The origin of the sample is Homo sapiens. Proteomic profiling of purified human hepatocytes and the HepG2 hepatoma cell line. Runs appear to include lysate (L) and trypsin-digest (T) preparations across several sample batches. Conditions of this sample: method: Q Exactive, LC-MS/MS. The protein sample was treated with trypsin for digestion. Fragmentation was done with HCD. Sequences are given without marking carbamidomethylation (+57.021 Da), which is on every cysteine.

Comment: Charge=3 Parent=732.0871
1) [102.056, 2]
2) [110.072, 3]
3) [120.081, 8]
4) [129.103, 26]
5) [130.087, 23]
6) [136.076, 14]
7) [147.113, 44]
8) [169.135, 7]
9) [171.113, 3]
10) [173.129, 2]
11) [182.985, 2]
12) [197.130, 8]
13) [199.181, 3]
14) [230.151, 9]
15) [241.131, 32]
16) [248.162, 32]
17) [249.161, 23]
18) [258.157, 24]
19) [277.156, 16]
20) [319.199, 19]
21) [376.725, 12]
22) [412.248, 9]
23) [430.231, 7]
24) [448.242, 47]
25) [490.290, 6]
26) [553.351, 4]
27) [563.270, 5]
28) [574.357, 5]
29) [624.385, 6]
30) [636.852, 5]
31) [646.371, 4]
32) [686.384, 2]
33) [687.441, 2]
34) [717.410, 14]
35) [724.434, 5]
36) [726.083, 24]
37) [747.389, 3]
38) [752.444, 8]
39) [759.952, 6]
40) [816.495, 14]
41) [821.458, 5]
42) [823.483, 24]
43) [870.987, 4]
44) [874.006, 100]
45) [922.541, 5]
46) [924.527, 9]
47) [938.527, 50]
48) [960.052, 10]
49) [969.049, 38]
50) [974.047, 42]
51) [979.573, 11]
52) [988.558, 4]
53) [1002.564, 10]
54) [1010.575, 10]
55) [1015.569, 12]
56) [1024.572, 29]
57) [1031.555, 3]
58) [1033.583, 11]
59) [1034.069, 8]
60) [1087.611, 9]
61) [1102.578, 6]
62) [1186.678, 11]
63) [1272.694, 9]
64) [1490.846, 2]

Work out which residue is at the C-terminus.
Lysine, written K.

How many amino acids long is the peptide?
Residues: 22.

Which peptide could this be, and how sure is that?
TRPVVAAGAVGLAQRALDEATK - 99%

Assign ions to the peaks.
y1+ 147.11; y2+ 248.16; y3+ 319.20; y4+ 448.24; y5+ 563.27; y7+ 747.39; y9+ 1031.56; y12+ 1272.69; y12++ 636.85; y13++ 686.38; y17++ 821.46; y18++ 870.99; y20++ 969.05; y20+++ 646.37; b2+ 258.16; b5+ 553.35; b6+ 624.39; b8+ 752.44; b8++ 376.73; b9+ 823.48; b9++ 412.25; b11+ 979.57; b11++ 490.29; b15++ 724.43; b16++ 759.95; b17++ 816.50; b18++ 874.01; b19++ 938.53; b20++ 974.05; b21++ 1024.57; y1-H2O+ 129.10; y1-NH3+ 130.09; y2-H2O+ 230.15; y4-H2O+ 430.23; y20-H2O++ 960.05; b2-NH3+ 241.13; b21-H2O++ 1015.57; precursor-H2O+++ 726.08; int(PV-CO) 169.14; int(VA) 171.11; int(PV) 197.13; Imm-E 102.06